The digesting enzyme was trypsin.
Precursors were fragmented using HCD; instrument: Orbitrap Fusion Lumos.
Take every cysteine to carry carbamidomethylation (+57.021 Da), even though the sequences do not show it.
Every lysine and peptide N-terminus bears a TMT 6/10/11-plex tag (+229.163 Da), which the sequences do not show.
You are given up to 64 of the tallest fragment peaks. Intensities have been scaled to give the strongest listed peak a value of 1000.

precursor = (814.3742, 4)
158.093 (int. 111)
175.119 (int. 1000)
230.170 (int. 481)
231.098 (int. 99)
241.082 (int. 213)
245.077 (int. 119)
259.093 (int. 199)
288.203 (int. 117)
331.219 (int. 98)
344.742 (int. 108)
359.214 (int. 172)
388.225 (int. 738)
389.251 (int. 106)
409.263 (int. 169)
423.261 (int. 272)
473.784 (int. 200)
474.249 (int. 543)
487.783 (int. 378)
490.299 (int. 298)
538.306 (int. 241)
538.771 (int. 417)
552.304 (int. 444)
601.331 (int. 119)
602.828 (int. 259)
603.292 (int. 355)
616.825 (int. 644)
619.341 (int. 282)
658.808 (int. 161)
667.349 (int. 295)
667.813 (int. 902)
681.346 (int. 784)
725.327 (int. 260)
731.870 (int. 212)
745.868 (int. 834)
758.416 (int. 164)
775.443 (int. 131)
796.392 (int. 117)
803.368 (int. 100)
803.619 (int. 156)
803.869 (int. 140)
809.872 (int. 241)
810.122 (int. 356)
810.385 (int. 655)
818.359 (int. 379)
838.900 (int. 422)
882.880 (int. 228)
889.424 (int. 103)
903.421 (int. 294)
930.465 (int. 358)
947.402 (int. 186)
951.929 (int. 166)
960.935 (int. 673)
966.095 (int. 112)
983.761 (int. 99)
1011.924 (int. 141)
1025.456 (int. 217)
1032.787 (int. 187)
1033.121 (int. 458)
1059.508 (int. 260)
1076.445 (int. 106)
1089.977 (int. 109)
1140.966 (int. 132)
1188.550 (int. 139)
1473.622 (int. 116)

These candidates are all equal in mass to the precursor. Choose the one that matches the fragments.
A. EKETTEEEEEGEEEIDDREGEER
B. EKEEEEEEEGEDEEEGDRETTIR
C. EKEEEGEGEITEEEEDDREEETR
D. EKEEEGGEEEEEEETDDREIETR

(B)
Looking at matched b and y ions, we get 5 for A, 32 for B, 8 for C and 8 for D.

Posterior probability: 0.99
Fragment ions:
| m/z | ion |
|---|---|
| 158.093 | y(1)-NH3 |
| 175.119 | y(1) |
| 230.170 | whole tag |
| 231.098 | int(ET) |
| 241.082 | int(EE-H2O) |
| 245.077 | int(ED) |
| 259.093 | int(EE) |
| 288.203 | y(2) |
| 331.219 | a(1) |
| 359.214 | b(1) |
| 388.225 | y(6)++ |
| 389.251 | y(3) |
| 423.261 | b(3)++ |
| 474.249 | y(8)++ |
| 487.783 | b(4)++ |
| 490.299 | y(4) |
| 538.771 | y(9)++ |
| 552.304 | b(5)++ |
| 601.331 | y(5)-H2O |
| 603.292 | y(10)++ |
| 616.825 | b(6)++ |
| 619.341 | y(5) |
| 658.808 | y(11)-H2O++ |
| 667.813 | y(11)++ |
| 681.346 | b(7)++ |
| 725.327 | y(12)++ |
| 745.868 | b(8)++ |
| 758.416 | y(6)-NH3 |
| 775.443 | y(6) |
| 809.872 | prec-H2O++++ |
| 810.122 | prec-NH3++++ |
| 810.385 | b(9)++ |
| 818.359 | y(14)++ |
| 838.900 | b(10)++ |
| 882.880 | y(15)++ |
| 903.421 | b(11)++ |
| 930.465 | y(8)-NH3 |
| 947.402 | y(16)++ |
| 951.929 | b(12)-H2O++ |
| 960.935 | b(12)++ |
| 966.095 | y(22)+++ |
| 1011.924 | y(17)++ |
| 1025.456 | b(13)++ |
| 1059.508 | y(9)-NH3 |
| 1076.445 | y(18)++ |
| 1089.977 | b(14)++ |
| 1140.966 | y(19)++ |
| 1188.550 | y(10)-NH3 |